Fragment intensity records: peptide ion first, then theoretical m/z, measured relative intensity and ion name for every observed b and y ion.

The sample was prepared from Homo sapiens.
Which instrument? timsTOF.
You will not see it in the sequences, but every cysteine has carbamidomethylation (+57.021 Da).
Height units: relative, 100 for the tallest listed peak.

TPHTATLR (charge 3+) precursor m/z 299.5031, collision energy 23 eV
```text
(288.203, 59) = y2;
(336.167, 100) = b3;
(349.701, 49) = y6(2+);
(389.251, 25) = y3;
(398.227, 26) = y7(2+);
(437.214, 26) = b4;
(460.288, 67) = y4;
(561.336, 99) = y5;
(698.394, 33) = y6
```

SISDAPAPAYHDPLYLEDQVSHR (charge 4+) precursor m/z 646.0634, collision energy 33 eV
```text
(288.155, 48) = b3;
(313.672, 66) = y5(2+);
(371.186, 40) = y6(2+);
(399.210, 100) = y3;
(403.182, 49) = b4;
(435.707, 46) = y7(2+);
(474.219, 23) = b5;
(492.249, 58) = y8(2+);
(573.781, 68) = y9(2+);
(626.337, 51) = y5;
(642.309, 50) = b7;
(678.849, 50) = y11(2+);
(718.346, 25) = b14(2+);
(736.362, 65) = y12(2+);
(741.364, 70) = y6;
(804.892, 46) = y13(2+);
(856.420, 37) = b16(2+);
(870.406, 23) = y7;
(886.424, 59) = y14(2+);
(921.942, 31) = y15(2+);
(970.469, 47) = y16(2+);
(978.455, 25) = b18(2+);
(983.490, 28) = y8;
(1005.987, 41) = y17(2+);
(1054.513, 59) = y18(2+);
(1146.554, 34) = y9;
(1147.545, 15) = y20(2+);
(1259.638, 27) = y10;
(1356.691, 15) = y11;
(1471.718, 15) = y12
```

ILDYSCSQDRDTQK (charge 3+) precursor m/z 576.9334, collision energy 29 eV
```text
(275.171, 39) = y2;
(342.202, 30) = b3;
(376.219, 18) = y3;
(491.246, 29) = y4;
(569.251, 34) = y9(2+);
(612.767, 91) = y10(2+);
(647.347, 35) = y5;
(694.299, 32) = y11(2+);
(751.812, 100) = y12(2+);
(752.328, 43) = b6;
(762.374, 13) = y6;
(808.354, 34) = y13(2+);
(890.433, 9) = y7;
(977.465, 23) = y8;
(1137.495, 15) = y9;
(1224.527, 15) = y10
```

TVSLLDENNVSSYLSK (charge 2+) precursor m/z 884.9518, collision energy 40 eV
```text
(288.155, 46) = b3;
(347.229, 50) = y3;
(401.239, 80) = b4;
(510.292, 33) = y4;
(514.324, 47) = b5;
(597.324, 38) = y5;
(629.350, 93) = b6;
(684.356, 51) = y6;
(758.393, 39) = b7;
(783.425, 89) = y7;
(897.468, 73) = y8;
(1259.611, 100) = b12
```

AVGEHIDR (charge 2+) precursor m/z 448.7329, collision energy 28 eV
```text
(290.146, 29) = y2;
(357.177, 35) = b4;
(403.230, 52) = y3;
(494.236, 16) = b5;
(540.289, 100) = y4;
(607.320, 15) = b6;
(722.347, 13) = b7
```

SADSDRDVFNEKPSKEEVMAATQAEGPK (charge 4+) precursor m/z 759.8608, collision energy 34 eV
```text
(365.690, 55) = y7(2+);
(401.209, 47) = y8(2+);
(430.230, 47) = y4;
(497.217, 45) = b9(2+);
(501.267, 25) = y5;
(618.760, 60) = b11(2+);
(629.325, 53) = y6;
(680.824, 52) = y13(2+);
(682.807, 72) = b12(2+);
(730.373, 27) = y7;
(801.410, 59) = y8;
(836.914, 25) = y16(2+);
(846.359, 18) = b8;
(872.447, 33) = y9;
(967.940, 100) = b17(2+);
(993.427, 38) = b9;
(1003.488, 20) = y10;
(1154.031, 58) = b21(2+);
(1231.599, 33) = y12;
(1236.513, 42) = b11
```

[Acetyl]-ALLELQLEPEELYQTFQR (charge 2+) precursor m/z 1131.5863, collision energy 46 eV
```text
(303.178, 68) = y2;
(340.223, 73) = b3;
(469.266, 17) = b4;
(551.294, 66) = y4;
(582.350, 100) = b5;
(679.352, 25) = y5;
(710.408, 49) = b6;
(823.492, 42) = b7;
(842.416, 35) = y6;
(952.535, 30) = b8;
(955.500, 23) = y7;
(1084.542, 37) = y8;
(1310.638, 57) = y10;
(1439.680, 39) = y11
```

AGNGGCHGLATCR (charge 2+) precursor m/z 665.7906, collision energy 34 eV
```text
(300.130, 83) = b4;
(335.150, 67) = y2;
(436.197, 48) = y3;
(507.234, 47) = y4;
(620.318, 45) = y5;
(654.241, 95) = b7;
(677.340, 27) = y6;
(711.263, 100) = b8;
(814.399, 92) = y7;
(824.347, 56) = b9;
(895.384, 35) = b10;
(974.430, 72) = y8;
(996.432, 37) = b11;
(1031.451, 21) = y9;
(1088.472, 34) = y10;
(1156.462, 39) = b12;
(1202.515, 71) = y11
```

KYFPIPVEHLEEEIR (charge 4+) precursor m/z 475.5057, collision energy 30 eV
```text
(394.711, 64) = y6(2+);
(417.246, 59) = y3;
(439.234, 34) = b3;
(463.241, 65) = y7(2+);
(527.762, 41) = y8(2+);
(536.287, 68) = b4;
(546.288, 57) = y4;
(577.296, 47) = y9(2+);
(625.822, 50) = y10(2+);
(649.371, 32) = b5;
(675.331, 100) = y5;
(788.415, 32) = y6;
(925.474, 24) = y7;
(1054.516, 21) = y8
```